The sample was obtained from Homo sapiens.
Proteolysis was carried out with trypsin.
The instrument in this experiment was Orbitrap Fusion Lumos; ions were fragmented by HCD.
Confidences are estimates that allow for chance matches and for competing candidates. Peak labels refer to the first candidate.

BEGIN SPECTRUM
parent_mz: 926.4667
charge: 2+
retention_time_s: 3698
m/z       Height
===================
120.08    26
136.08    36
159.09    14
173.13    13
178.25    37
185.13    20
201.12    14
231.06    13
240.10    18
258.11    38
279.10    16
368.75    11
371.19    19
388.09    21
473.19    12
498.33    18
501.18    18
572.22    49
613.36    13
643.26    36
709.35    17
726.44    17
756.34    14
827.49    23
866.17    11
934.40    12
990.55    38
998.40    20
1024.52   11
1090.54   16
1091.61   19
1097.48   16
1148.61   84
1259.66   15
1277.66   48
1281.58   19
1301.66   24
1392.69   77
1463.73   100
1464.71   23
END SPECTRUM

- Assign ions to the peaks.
  185.13	y1 +R(+10.01)
498.33	y4 +SIL
613.36	y5 +D
726.44	y6 +L
827.49	y7 +T
990.55	y8 +Y
1091.61	y9 +T
1148.61	y10 +G
1277.66	y11 +E
1392.69	y12 +D
1463.73	y13 +A
1259.66	y11-H2O
258.11	b3-H2O
371.19	b4-H2O
173.13	internal SI-CO
201.12	internal SI
136.08	Imm-Y

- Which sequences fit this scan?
  TSSIADEGTYTLDSILR(+10.01)
Estimated confidence: confident